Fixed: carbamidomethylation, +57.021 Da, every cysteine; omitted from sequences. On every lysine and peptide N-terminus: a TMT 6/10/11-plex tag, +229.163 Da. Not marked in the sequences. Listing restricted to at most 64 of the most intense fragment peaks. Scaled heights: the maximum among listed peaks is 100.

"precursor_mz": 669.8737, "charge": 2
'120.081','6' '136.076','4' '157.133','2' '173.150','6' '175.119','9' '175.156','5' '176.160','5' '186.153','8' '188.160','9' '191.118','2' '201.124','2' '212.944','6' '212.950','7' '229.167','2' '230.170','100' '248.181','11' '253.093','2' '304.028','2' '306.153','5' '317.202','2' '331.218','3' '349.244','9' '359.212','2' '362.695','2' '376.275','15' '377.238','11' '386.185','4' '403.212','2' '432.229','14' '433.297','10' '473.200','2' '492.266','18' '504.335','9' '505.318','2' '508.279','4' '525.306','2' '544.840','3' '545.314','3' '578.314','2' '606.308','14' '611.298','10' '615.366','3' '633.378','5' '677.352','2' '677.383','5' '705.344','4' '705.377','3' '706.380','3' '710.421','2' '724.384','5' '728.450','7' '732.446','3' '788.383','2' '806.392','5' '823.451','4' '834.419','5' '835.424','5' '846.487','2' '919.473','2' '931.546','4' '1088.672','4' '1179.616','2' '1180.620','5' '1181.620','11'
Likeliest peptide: EHDLVLPMR
Confidence in the match: strong
Formula: C56[13C]4H100N15[15N]O16S | Monoisotopic mass: 1337.7328 Da | Precursor error: +0.0 ppm | Observed mass: 1337.733 Da | Stretches of unproven order: H2-D3, P7-M8
Fragment ions: 175.119 y1; 230.170 tag ion; 331.218 a1; 359.212 b1; 362.695 b4^2+; 386.185 y3-NH3; 403.212 y3; 611.298 b3; 615.366 y5; 706.380 b4-H2O; 724.384 b4; 728.450 y6; 823.451 b5

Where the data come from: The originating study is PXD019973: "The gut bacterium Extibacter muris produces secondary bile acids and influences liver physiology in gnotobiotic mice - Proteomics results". The sample is from Mus musculus. Experimental condition: material: liver. Proteins were proteolysed with trypsin. Run on Q Exactive HF.